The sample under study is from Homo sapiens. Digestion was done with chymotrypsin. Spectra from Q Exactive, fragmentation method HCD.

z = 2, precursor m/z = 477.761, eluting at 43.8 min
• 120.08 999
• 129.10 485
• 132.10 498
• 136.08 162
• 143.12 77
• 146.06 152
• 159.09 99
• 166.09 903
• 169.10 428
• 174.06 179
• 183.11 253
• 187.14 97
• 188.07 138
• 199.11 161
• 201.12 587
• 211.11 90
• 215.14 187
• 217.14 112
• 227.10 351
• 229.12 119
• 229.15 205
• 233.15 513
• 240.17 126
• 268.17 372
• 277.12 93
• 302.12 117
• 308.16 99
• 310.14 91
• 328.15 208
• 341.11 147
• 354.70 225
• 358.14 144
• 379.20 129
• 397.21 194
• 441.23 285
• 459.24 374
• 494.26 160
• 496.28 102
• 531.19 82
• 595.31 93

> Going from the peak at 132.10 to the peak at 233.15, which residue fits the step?
Here the gap is 101.05, a match for threonine (T) with its residue mass of 101.05.

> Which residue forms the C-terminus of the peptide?
Residue: leucine or isoleucine (L/I).

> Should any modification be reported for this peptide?
No modifications to list.

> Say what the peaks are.
y1+ = 132.10, y2+ = 233.15, y4+ = 459.24, b2+ = 229.12, b4+ = 397.21, y2-H2O+ = 215.14, y4-H2O+ = 441.23, b2-H2O+ = 211.11, b3-H2O+ = 308.16, b4-H2O+ = 379.20, a2+ = 201.12, int. VPA = 268.17, int. PET-H2O = 310.14, int. PET = 328.15, int. PAVPE = 494.26, int. PAVPET = 595.31

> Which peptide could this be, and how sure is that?
EVPAVPETL
Estimated probability: 0.99

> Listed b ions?
b2 and b4.

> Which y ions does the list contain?
y1, y2 and y4.

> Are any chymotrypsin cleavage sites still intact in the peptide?
No missed sites.

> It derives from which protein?
Large ribosomal subunit protein uL30 (RPL7, P18124), residues 10 to 18.